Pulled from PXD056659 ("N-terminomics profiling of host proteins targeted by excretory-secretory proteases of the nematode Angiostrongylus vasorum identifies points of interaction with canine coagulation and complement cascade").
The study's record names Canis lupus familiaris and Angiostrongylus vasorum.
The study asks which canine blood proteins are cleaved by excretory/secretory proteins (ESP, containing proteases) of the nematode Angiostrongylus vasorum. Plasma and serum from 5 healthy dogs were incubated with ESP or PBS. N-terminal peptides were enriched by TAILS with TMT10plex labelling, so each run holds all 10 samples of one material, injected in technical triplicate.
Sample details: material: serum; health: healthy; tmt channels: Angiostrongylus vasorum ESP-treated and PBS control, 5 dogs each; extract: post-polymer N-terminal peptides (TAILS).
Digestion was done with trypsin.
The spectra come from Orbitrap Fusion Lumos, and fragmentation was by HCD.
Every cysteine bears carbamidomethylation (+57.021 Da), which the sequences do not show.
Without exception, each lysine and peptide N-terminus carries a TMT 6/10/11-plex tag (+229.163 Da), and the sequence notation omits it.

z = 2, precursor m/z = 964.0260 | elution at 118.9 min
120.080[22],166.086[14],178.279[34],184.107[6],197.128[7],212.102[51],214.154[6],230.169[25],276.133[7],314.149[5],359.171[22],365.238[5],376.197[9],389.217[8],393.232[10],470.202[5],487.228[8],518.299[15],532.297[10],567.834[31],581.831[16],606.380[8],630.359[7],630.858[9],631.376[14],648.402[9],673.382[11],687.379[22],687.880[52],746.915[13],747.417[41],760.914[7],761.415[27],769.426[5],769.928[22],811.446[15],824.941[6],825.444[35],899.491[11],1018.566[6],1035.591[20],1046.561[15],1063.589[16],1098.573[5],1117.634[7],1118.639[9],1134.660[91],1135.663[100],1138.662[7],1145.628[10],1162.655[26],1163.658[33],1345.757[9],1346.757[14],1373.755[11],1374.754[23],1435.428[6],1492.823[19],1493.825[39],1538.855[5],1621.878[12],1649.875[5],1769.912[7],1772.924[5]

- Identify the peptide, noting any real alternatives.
  YVRPGGGFVPNFQLF [99%]

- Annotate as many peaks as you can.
  120.080 is imm. F, 166.086 is y1+, 212.102 is internal-PGG, 230.169 is whole tag, 359.171 is internal-PNF, 365.238 is a1+, 389.217 is y3-H2O+, 393.232 is b1+, 487.228 is internal-PNFQ, 532.297 is b8++, 581.831 is b9++, 630.359 is b10++, 630.858 is b10++ M+1, 631.376 is b3-NH3+, 648.402 is b3+, 687.379 is b11++, 760.914 is b12++, 824.941 is b13++, 899.491 is b7-NH3+, 1035.591 is a8+, 1046.561 is b8-NH3+, 1063.589 is b8+, 1134.660 is a9+, 1135.663 is a9+ M+1, 1145.628 is b9-NH3+, 1162.655 is b9+, 1163.658 is b9+ M+1, 1345.757 is a11+, 1346.757 is a11+ M+1, 1373.755 is b11+

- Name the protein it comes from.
  Glutathione peroxidase (GPX3, A0A8C0RBQ1, Canis lupus), residues 120 to 134.

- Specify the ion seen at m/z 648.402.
  m/z: 648.402 | Ion: b3+ | Description: the first 3 residues (YVR), charge 1+

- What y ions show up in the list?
  y1.